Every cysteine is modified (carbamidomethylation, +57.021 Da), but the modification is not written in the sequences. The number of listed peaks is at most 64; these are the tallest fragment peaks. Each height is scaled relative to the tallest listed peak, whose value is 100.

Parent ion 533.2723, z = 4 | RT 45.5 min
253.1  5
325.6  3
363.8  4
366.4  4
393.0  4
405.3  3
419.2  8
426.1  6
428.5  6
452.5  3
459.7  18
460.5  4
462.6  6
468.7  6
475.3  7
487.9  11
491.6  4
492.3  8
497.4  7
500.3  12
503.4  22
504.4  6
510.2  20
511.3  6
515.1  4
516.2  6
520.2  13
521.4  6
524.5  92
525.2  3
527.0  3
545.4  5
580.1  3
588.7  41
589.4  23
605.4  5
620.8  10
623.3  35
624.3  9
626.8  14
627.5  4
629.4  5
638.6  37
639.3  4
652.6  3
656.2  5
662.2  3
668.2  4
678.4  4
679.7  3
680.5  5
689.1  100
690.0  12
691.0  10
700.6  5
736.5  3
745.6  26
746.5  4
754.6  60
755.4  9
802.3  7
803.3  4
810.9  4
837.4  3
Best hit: DHGTVLMTVSDKDKEEVVK (0.99)
Modifications: none; Chemical formula: C90H152N24O33S; Error: -3.4 ppm; Intensity explained: 49%; Protein: Carbamoyl phosphate synthase large chain (carB, A6QGA4); Taxon: Staphylococcus aureus
Annotated peaks: 689.1 = y12++ | 754.6 = y13++ | 588.7 = y10++ | 638.6 = y11++ | 623.3 = b6 | 503.4 = y13+++ | 510.2 = b5 | 459.7 = y12+++ | 626.8 = y17+++ | 487.9 = y8++ | 624.3 = b6 isotope | 492.3 = b5-H2O | 511.3 = b5 isotope | 253.1 = b2

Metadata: Source organism: Staphylococcus aureus subsp. aureus str. Newman. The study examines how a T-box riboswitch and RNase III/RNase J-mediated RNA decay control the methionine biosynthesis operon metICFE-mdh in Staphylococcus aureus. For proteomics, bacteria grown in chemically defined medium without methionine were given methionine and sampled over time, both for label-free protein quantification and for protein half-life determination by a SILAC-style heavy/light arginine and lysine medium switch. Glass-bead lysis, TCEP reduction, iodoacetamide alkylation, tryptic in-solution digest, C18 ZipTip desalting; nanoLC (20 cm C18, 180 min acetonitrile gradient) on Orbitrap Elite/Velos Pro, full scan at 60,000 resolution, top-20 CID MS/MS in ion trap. Sample details: strain: Newman; material: cells; medium: chemically defined medium without methionine; treatment: methionine addition after methionine deprivation; dose: 10 mM methionine; time: 240 min after methionine addition; method: Orbitrap Elite, label-free. Protease: trypsin. The fragmentation method was CID. Fragment m/z values are accurate only to about 0.5.